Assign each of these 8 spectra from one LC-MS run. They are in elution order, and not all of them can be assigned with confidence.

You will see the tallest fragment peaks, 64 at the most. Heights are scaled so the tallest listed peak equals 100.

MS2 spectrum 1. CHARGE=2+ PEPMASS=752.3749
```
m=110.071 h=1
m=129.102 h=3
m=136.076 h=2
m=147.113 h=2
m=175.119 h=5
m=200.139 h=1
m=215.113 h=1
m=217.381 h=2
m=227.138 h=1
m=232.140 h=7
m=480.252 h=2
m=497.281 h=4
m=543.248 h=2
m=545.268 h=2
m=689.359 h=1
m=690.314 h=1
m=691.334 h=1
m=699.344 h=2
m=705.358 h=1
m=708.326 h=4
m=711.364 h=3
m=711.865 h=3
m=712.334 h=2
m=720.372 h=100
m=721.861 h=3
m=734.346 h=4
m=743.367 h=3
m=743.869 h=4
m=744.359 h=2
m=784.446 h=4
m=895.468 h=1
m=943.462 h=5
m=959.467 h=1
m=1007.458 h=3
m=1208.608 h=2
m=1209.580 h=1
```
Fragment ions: [(175.119, "y1"), (215.113, "y2-NH3"), (227.138, "b2"), (232.140, "y2"), (480.252, "b4-NH3"), (497.281, "b4"), (545.268, "y5"), (720.372, "parent-CH4SO²⁺"), (743.367, "parent-H2O²⁺"), (743.869, "parent-NH3²⁺"), (943.462, "y9-CH4SO"), (959.467, "b8"), (1007.458, "y9"), (1208.608, "b11-CH4SO")]
Peptide: [Delta:H(2)C(2)]-LSNRPAFM[Oxidation]PSEGR
Probability: 35%

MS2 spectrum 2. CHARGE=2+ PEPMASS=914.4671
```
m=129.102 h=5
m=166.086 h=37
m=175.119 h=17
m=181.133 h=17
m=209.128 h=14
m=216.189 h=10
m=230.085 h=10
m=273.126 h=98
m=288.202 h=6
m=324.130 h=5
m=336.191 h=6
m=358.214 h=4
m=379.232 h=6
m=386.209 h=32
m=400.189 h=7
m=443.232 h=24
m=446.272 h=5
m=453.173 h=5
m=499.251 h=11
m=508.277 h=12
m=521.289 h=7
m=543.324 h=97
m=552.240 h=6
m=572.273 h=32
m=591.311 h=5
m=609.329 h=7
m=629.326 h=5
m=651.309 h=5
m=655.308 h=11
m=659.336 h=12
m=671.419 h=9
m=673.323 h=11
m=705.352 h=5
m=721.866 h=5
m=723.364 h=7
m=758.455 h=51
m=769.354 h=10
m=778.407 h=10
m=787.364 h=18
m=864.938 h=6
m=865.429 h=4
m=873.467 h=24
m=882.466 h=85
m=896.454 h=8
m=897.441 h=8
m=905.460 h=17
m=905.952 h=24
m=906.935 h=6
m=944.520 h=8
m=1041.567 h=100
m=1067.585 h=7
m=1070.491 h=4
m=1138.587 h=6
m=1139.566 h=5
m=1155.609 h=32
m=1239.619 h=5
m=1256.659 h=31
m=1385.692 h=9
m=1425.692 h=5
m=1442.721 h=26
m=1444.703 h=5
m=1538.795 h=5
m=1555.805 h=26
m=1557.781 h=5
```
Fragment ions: [(175.119, "y1"), (209.128, "b2-CH4SO"), (273.126, "b2"), (288.202, "y2"), (358.214, "a3"), (379.232, "b4-CH4SO"), (386.209, "b3"), (443.232, "b4"), (446.272, "y4"), (499.251, "PADSK internal"), (508.277, "b5-CH4SO"), (521.289, "y10²⁺"), (543.324, "y5"), (572.273, "b5"), (655.308, "b6-H2O"), (671.419, "y6"), (673.323, "b6"), (721.866, "y14²⁺"), (723.364, "b7-CH4SO"), (758.455, "y7"), (769.354, "b7-H2O"), (778.407, "y15²⁺"), (787.364, "b7"), (882.466, "parent-CH4SO²⁺"), (905.460, "parent-H2O²⁺"), (905.952, "parent-NH3²⁺"), (944.520, "y9"), (1041.567, "y10"), (1070.491, "b10"), (1138.587, "y11-NH3"), (1155.609, "y11"), (1239.619, "y12-NH3"), (1256.659, "y12"), (1385.692, "y13"), (1425.692, "y14-NH3"), (1442.721, "y14"), (1555.805, "y15")]
Peptide: [Delta:H(2)C(2)]-VM[Oxidation]LGETNPADSKPGTIR
Probability: 90%
Modified residues: an acetaldehyde adduct on the N-terminus and oxidation on M2 | Bonds covered: 13 of 16 | Order not shown by the fragments: V1-M2, A9-D10, G14-T15

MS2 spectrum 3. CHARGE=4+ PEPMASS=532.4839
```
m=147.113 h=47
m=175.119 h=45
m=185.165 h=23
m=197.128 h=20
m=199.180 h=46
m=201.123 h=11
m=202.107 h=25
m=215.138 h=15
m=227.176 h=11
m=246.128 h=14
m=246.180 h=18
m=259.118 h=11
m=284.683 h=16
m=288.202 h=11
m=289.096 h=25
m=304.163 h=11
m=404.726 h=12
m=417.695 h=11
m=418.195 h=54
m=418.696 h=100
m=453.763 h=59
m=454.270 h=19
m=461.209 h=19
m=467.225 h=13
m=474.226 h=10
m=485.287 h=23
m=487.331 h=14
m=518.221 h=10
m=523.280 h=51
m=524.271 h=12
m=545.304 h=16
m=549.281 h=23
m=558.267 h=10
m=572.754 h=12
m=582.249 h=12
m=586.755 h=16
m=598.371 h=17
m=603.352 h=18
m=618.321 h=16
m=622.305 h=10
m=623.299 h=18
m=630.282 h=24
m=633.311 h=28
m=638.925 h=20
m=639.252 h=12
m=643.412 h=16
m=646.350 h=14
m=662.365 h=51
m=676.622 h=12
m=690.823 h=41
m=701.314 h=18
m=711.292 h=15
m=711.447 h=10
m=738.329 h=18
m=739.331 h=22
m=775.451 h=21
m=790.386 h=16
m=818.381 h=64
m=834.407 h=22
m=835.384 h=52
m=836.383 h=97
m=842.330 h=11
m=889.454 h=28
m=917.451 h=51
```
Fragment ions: [(175.119, "y1"), (185.165, "a2"), (304.163, "y2"), (467.225, "y3"), (582.249, "y4"), (586.755, "b10²⁺"), (638.925, "y15³⁺"), (676.622, "y16³⁺"), (711.292, "y5"), (842.330, "y6")]
Peptide: VLAVNQENEHLMEDYER with a calcium ion in place of two protons (+37.947 Da); the site is not settled
Probability: 40%

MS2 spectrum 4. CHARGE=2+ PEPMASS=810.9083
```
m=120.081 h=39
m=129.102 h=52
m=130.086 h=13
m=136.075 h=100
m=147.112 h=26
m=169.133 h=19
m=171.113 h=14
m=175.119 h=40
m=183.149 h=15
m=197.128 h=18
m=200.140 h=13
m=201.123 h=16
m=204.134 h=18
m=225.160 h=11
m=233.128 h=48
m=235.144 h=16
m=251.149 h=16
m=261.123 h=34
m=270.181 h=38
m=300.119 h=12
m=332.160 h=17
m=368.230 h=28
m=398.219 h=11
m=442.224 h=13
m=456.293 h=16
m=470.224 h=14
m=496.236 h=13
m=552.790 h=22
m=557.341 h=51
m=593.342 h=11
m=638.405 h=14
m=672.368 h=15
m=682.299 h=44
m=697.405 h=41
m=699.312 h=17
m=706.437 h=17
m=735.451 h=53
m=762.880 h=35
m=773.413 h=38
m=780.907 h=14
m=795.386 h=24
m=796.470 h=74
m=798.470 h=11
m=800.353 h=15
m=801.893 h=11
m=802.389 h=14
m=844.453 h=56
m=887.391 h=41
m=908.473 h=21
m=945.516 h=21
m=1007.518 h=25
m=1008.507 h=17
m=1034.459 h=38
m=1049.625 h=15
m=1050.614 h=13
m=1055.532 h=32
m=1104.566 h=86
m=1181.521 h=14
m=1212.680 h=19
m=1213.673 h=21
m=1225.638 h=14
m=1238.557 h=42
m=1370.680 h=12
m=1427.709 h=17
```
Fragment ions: [(120.081, "F immonium"), (171.113, "b2"), (175.119, "y1"), (270.181, "b3"), (682.299, "y6-NH3"), (699.312, "y6"), (800.353, "y7"), (801.893, "parent-H2O²⁺"), (802.389, "parent-NH3²⁺"), (887.391, "y8"), (1034.459, "y9"), (1181.521, "y10"), (1238.557, "y11")]
Peptide: LGVLGFFSTGDQH[Oxidation]AR
Probability: 70%

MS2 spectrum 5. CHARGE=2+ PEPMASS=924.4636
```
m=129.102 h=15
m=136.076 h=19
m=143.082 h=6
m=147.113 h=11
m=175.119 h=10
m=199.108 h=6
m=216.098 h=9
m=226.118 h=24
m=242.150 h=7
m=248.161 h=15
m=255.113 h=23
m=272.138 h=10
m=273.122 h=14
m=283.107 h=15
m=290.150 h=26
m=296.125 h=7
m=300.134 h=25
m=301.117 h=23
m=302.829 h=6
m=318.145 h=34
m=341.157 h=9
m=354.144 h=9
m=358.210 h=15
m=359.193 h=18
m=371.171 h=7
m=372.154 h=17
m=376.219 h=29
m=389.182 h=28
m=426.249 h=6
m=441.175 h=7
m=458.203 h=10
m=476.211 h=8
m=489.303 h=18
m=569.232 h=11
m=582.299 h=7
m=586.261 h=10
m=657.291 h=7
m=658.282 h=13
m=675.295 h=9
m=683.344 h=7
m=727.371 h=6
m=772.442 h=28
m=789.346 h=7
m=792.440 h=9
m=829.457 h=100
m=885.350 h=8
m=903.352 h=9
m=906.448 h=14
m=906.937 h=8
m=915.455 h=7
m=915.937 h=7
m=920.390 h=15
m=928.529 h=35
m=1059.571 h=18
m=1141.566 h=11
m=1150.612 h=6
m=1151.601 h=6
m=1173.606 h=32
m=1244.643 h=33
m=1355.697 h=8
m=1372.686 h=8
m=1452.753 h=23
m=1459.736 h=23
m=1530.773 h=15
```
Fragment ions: [(129.102, "y1-H2O"), (143.082, "a1"), (147.113, "y1"), (216.098, "SQ internal"), (242.150, "IQ internal"), (248.161, "y2"), (290.150, "a2"), (300.134, "b2-H2O"), (301.117, "b2-NH3"), (318.145, "b2"), (358.210, "y3-H2O"), (359.193, "y3-NH3"), (371.171, "b3-H2O"), (372.154, "b3-NH3"), (376.219, "y3"), (389.182, "b3"), (458.203, "b4-H2O"), (476.211, "b4"), (489.303, "y4"), (586.261, "b5-H2O"), (657.291, "b6-H2O"), (658.282, "b6-NH3"), (772.442, "y6"), (789.346, "b7"), (829.457, "y7"), (915.455, "parent-H2O²⁺"), (915.937, "parent-NH3²⁺"), (920.390, "b8"), (928.529, "y8"), (1059.571, "y9"), (1173.606, "y10"), (1244.643, "y11"), (1355.697, "y12-NH3"), (1372.686, "y12"), (1459.736, "y13"), (1530.773, "y14")]
Peptide: [Acetyl]-QFASQANMVGPWIQTK
Probability: 35%

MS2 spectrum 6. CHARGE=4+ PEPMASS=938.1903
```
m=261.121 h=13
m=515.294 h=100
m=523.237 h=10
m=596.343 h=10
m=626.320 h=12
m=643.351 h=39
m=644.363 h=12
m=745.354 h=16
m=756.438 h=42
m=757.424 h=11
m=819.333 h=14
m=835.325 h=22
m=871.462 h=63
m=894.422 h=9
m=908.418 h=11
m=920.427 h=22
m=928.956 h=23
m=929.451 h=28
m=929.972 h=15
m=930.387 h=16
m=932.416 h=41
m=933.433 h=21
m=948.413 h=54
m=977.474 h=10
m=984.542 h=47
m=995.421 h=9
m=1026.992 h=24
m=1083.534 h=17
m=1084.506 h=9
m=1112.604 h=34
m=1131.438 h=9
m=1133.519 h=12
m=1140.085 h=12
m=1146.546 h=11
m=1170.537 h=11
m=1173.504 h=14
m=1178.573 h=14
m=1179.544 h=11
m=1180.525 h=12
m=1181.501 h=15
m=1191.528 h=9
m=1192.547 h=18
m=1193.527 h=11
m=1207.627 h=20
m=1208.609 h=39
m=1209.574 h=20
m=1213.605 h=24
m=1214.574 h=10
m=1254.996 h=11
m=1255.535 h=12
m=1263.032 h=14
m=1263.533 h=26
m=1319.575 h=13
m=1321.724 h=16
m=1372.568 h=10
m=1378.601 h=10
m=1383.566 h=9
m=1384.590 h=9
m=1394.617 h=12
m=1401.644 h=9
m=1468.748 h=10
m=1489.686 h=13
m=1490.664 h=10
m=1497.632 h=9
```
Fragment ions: no ion series assigned
Peptide: no peptide assigned

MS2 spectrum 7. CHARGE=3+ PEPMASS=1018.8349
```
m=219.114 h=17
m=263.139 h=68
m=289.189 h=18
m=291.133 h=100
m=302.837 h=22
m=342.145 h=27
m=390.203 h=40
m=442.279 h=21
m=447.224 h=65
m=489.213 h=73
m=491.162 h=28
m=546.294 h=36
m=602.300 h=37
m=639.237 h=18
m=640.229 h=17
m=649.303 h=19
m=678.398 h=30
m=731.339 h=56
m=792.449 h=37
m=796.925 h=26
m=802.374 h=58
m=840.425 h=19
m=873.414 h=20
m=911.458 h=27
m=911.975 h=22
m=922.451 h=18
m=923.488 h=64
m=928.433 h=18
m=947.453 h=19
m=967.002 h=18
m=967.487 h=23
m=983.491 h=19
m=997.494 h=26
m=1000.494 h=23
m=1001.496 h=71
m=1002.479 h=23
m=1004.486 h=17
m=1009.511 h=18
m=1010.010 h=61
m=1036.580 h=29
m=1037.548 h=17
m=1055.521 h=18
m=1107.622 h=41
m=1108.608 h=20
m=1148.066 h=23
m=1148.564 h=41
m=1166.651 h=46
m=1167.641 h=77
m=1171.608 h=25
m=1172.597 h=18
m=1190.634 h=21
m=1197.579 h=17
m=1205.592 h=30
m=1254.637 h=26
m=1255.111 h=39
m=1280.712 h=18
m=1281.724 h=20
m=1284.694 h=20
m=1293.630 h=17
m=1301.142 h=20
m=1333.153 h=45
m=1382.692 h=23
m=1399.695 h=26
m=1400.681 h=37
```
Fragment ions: [(263.139, "a2"), (291.133, "b2"), (390.203, "b3"), (442.279, "y4"), (447.224, "b4"), (546.294, "b5"), (602.300, "b11²⁺"), (678.398, "y6"), (792.449, "y7"), (796.925, "y14²⁺"), (923.488, "y8"), (928.433, "b9-H2O"), (1036.580, "y9"), (1107.622, "y10"), (1148.066, "y21²⁺"), (1148.564, "y21²⁺ isotope"), (1205.592, "y22²⁺"), (1254.637, "y11"), (1255.111, "y23²⁺"), (1333.153, "y25²⁺"), (1382.692, "y26²⁺")]
Peptide: [Delta:H(2)C(2)]-TYVGVVDGEKEGDSPQLM[Oxidation]AIMNHVLGPR
Probability: 85%
Modified residues: an acetaldehyde adduct on the N-terminus and oxidation on M18 | Bonds covered: 15 of 27 | Order not shown by the fragments: T1-Y2, G8-E11, G12-S14, P15-L17, H23-V24, L25-R28

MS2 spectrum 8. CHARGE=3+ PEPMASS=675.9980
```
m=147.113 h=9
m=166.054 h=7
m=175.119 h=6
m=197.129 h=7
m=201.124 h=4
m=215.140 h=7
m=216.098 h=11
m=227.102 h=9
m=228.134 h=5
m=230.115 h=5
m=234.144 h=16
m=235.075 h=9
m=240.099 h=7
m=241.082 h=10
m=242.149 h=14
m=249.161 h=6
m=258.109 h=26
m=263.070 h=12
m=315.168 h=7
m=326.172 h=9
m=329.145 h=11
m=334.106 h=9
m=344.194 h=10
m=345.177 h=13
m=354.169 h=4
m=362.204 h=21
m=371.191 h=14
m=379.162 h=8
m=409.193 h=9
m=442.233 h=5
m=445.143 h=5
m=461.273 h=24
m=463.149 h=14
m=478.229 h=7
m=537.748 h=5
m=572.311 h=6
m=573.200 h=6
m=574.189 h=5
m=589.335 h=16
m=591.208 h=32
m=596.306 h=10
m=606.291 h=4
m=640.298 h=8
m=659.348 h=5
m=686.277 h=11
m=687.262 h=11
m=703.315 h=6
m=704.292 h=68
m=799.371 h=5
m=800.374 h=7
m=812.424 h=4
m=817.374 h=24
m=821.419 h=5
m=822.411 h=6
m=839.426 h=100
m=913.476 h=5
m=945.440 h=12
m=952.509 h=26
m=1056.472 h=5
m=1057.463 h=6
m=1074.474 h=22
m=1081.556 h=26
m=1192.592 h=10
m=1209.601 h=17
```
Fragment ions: [(147.113, "y1"), (216.098, "SQ internal"), (228.134, "QV internal"), (230.115, "EQ-CO internal"), (234.144, "y2"), (235.075, "a2"), (240.099, "EQ-H2O internal"), (242.149, "QI internal"), (258.109, "EQ internal"), (263.070, "b2"), (315.168, "SQV internal"), (329.145, "AEQ internal"), (334.106, "b3"), (344.194, "y3-H2O"), (345.177, "y3-NH3"), (362.204, "y3"), (371.191, "EQI internal"), (379.162, "YSQ internal"), (442.233, "AEQI internal"), (445.143, "b4-H2O"), (461.273, "y4"), (463.149, "b4"), (478.229, "YSQV internal"), (572.311, "y5-NH3"), (573.200, "b5-H2O"), (589.335, "y5"), (591.208, "b5"), (596.306, "y10-H2O²⁺"), (640.298, "b6-CH4SO"), (686.277, "b6-H2O"), (687.262, "b6-NH3"), (704.292, "b6"), (799.371, "b7-H2O"), (817.374, "b7"), (821.419, "y7-H2O"), (839.426, "y7"), (945.440, "b8"), (952.509, "y8"), (1056.472, "b9-H2O"), (1074.474, "b9"), (1081.556, "y9"), (1192.592, "y10-NH3"), (1209.601, "y10")]
Peptide: N[Deamidated]M[Oxidation]AEQIIQEIYSQVQSK
Probability: 99%
Modified residues: deamidation on N1 and oxidation on M2 | Formula: C86H140N22O32S | Bonds covered: 14 of 16 | Order not shown by the fragments: N1-M2, Y11-S12

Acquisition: Material from Mus musculus was analysed. The sample: strain: C57BL/6; material: jejunum enterocytes. Digestion was done with trypsin. Fragmentation mode: HCD.